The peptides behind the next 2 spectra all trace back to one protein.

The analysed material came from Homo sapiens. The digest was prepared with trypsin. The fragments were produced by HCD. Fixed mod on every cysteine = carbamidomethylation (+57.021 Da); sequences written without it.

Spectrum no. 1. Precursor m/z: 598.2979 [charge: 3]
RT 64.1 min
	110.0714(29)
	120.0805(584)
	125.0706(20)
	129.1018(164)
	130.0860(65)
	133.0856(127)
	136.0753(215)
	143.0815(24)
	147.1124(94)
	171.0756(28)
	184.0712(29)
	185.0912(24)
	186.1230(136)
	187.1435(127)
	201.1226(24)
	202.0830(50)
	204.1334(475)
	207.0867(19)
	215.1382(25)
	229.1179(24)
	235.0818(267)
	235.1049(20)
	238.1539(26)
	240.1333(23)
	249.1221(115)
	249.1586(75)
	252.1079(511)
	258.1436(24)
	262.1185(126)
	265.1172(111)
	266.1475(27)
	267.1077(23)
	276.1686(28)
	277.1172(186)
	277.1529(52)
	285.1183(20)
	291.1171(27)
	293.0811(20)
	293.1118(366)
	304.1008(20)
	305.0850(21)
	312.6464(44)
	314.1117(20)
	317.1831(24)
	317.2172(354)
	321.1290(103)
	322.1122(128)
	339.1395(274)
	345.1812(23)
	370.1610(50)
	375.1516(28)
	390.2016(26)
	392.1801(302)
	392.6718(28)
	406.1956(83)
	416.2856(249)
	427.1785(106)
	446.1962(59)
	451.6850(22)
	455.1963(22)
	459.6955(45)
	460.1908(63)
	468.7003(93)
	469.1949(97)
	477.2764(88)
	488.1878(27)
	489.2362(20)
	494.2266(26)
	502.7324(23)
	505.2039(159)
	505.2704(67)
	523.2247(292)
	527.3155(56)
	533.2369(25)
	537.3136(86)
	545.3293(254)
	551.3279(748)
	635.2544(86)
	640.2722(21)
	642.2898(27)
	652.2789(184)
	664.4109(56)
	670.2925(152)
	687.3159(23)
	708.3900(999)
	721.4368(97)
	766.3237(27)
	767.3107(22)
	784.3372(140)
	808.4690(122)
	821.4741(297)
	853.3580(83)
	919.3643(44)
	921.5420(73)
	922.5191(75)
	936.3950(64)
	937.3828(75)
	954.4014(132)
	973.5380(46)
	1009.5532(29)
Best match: NHSPSFNSTIYEVIGK 0.99
Ions assigned:
708.3900  y6
120.0805  Imm-F
252.1079  b2
204.1334  y2
293.1118  YE internal
317.2172  y3
392.1801  YEV internal
821.4741  y7
523.2247  b5
339.1395  b3
235.0818  b2-NH3
545.3293  y5
416.2856  y4
136.0753  Imm-Y
652.2789  b6-H2O
129.1018  y1-H2O
670.2925  b6
784.3372  b7
186.1230  y2-H2O
954.4014  b9-H2O
322.1122  b3-NH3
187.1435  TI-CO internal
262.1185  b5++
265.1172  YE-CO internal
427.1785  b8-H2O++
321.1290  b3-H2O
147.1124  y1
406.1956  IYE internal
853.3580  b8-H2O
922.5191  y8
249.1586  IY-CO internal
130.0860  y1-NH3
527.3155  y5-H2O
277.1529  IY internal
202.0830  NS internal
110.0714  Imm-H
1009.5532  y9
184.0712  NS-H2O internal
392.6718  b7++
766.3237  b7-H2O
533.2369  PSFNS internal
215.1382  TI internal
229.1179  EV internal
201.1226  EV-CO internal
185.0912  SP internal
767.3107  b7-NH3
235.1049  SF internal

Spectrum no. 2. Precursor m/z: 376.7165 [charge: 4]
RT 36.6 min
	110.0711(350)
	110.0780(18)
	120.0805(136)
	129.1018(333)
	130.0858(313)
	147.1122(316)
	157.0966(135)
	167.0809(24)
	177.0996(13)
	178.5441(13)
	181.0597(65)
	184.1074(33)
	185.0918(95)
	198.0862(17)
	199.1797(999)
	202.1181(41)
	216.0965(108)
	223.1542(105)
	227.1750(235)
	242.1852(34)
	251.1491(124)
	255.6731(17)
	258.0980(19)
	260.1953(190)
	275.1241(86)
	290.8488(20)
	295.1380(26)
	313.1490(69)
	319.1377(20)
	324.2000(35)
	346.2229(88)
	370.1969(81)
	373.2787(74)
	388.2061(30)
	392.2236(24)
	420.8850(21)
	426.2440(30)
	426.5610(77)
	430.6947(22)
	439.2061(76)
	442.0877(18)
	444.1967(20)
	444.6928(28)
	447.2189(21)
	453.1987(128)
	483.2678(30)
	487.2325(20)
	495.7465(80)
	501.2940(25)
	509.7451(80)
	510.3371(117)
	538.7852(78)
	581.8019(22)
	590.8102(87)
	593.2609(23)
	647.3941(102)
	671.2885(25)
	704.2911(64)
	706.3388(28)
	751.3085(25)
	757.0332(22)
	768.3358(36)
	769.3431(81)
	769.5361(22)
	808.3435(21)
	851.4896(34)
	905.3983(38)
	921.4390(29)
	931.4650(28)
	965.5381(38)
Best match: LLPSQNGFHHILK 0.99
Ions assigned:
199.1797  a2
110.0711  Imm-H
129.1018  y1-H2O
147.1122  y1
130.0858  y1-NH3
227.1750  b2
260.1953  y2
120.0805  Imm-F
157.0966  PS-CO internal
251.1491  HI internal
510.3371  y4
216.0965  SQ internal
223.1542  HI-CO internal
647.3941  y5
185.0918  PS internal
590.8102  y10++
275.1241  HH internal
538.7852  y9-NH3++
426.5610  y11+++
373.2787  y3
313.1490  PSQ internal
965.5381  y8
324.2000  y5++
242.1852  y2-H2O
851.4896  y7
426.2440  y7++
388.2061  HHI internal
483.2678  y8++
295.1380  PSQ-H2O internal
501.2940  HHIL internal
167.0809  PS-H2O internal
581.8019  y10-H2O++
319.1377  NGF internal
255.6731  y4++
198.0862  SQ-H2O internal

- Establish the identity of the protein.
  Natural killer cell receptor 2B4 (CD244, Q9BZW8).

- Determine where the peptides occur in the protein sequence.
  LLPSQNGFHHILK (56-68), NHSPSFNSTIYEVIGK (332-347).

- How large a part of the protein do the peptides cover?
  The protein has 370 residues and they cover 29 of them (8%).